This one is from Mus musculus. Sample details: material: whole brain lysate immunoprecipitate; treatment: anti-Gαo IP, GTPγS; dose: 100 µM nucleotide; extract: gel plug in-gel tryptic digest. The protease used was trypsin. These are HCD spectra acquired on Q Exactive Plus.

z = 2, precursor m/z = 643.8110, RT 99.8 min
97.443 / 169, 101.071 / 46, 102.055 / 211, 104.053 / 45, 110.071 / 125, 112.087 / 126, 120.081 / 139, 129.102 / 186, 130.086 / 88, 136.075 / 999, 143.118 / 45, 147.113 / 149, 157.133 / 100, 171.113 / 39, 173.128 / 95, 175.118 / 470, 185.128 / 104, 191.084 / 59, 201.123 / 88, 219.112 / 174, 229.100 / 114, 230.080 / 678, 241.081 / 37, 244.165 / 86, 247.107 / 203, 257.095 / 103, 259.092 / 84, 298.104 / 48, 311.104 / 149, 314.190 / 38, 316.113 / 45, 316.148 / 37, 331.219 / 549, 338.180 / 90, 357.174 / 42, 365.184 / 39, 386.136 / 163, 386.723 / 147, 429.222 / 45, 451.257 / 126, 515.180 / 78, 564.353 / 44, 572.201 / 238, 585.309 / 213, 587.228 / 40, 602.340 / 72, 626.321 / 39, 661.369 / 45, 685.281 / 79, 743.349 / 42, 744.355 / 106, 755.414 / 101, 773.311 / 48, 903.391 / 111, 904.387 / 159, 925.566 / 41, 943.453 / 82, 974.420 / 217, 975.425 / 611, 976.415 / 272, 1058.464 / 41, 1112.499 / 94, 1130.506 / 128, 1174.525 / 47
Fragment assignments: 102.06 is Imm-E; 112.09 is Imm-R-NH3; 175.12 is y1+; 229.10 is a2+; 257.10 is b2+; 298.10 is EEG-H2O internal; 314.19 is y2-NH3+; 316.11 is EEG internal; 331.22 is y2+; 357.17 is EGLG internal; 386.14 is b3+; 386.72 is y7++; 429.22 is y3-NH3+; 515.18 is b4+; 572.20 is b5+; 585.31 is y5-NH3+; 602.34 is y5+; 685.28 is b6+; 755.41 is y7-NH3+; 1112.50 is b10+
Peptide call: C[+39.9949]LEEGLGVDRR
Match probability: 0.75
Alternative assignments: none